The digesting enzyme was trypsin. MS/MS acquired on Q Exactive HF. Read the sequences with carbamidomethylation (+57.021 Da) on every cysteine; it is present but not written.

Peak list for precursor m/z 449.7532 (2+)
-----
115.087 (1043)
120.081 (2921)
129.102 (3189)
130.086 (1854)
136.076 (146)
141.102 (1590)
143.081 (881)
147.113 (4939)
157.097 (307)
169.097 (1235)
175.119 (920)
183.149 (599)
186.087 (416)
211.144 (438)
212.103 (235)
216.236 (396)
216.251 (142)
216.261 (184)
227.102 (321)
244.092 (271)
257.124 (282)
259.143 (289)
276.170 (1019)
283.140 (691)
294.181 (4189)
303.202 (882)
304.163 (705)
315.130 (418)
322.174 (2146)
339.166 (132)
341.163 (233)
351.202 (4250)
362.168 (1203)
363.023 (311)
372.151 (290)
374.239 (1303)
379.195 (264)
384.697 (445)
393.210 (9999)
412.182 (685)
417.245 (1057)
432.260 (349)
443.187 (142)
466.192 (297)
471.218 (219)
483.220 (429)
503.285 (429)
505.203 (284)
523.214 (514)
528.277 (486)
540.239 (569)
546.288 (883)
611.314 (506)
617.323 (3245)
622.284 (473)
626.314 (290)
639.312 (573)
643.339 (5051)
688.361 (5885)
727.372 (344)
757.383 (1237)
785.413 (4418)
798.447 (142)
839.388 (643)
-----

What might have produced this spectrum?
IPANEAGVK - high, 99%

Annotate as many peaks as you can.
147.113 [y1], 303.202 [y3], 374.239 [y4], 503.285 [y5], 617.323 [y6], 688.361 [y7], 785.413 [y8], 393.210 [y8++], 211.144 [b2], 129.102 [y1-H2O], 130.086 [y1-NH3], 384.697 [y8-NH3++], 379.195 [b4-NH3], 183.149 [a2], 141.102 [PA-CO internal], 157.097 [GV internal], 169.097 [PA internal], 186.087 [AN internal], 244.092 [NE internal], 283.140 [PAN internal], 315.130 [ANE internal], 372.151 [NEAG internal], 412.182 [PANE internal], 483.220 [PANEA internal], 540.239 [PANEAG internal]

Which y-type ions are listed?
y1, y3, y4, y5, y6, y7 and y8.